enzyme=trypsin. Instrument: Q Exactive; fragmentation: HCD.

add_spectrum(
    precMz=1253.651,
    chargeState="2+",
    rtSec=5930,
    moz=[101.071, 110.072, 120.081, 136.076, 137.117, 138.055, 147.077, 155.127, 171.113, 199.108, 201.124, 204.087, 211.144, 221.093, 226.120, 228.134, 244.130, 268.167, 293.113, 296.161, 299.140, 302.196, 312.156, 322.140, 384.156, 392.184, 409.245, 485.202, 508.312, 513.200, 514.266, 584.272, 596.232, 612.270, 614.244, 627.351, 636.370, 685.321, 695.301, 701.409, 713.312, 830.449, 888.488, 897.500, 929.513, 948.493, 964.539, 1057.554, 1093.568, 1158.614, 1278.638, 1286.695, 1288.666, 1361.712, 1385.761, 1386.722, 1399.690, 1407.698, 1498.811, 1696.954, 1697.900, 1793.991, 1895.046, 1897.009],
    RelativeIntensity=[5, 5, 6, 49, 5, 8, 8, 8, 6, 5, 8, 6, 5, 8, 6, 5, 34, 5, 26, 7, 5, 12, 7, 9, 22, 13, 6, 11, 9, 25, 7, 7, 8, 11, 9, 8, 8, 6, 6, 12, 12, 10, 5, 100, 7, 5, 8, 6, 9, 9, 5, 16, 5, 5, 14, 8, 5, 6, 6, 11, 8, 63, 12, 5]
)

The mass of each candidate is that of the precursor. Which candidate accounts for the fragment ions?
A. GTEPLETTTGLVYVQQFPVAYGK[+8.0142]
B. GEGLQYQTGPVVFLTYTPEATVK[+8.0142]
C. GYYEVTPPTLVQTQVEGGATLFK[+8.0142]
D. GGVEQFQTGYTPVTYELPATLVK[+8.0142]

Option C: GYYEVTPPTLVQTQVEGGATLFK[+8.0142]. Compare the matched b and y ions: 1 for A, 1 for B, 18 for C and 2 for D.

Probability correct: 99%
Assigned peaks: 155.127 [y1]; 302.196 [y2]; 701.409 [y7]; 830.449 [y8]; 929.513 [y9]; 1158.614 [y11]; 1286.695 [y12]; 1385.761 [y13]; 1498.811 [y14]; 1696.954 [y16]; 1793.991 [y17]; 897.500 [y17^2]; 1895.046 [y18]; 221.093 [b2]; 384.156 [b3]; 513.200 [b4]; 612.270 [b5]; 713.312 [b6]; 137.117 [y1-H2O]; 627.351 [y6-NH3]; 888.488 [y17-H2O^2]; 695.301 [b6-H2O]; 485.202 [a4]; 584.272 [a5]; 685.321 [a6]; 171.113 [internal TP-CO]; 199.108 [internal TP]; 201.124 [internal VT]; 228.134 [internal VQ]; 293.113 [internal YE]; 296.161 [internal TPP]; 392.184 [internal YEV]; 409.245 [internal PPTL]; 508.312 [internal PPTLV]; 636.370 [internal PPTLVQ]; 101.071 [imm Q]; 120.081 [imm F]; 136.076 [imm Y]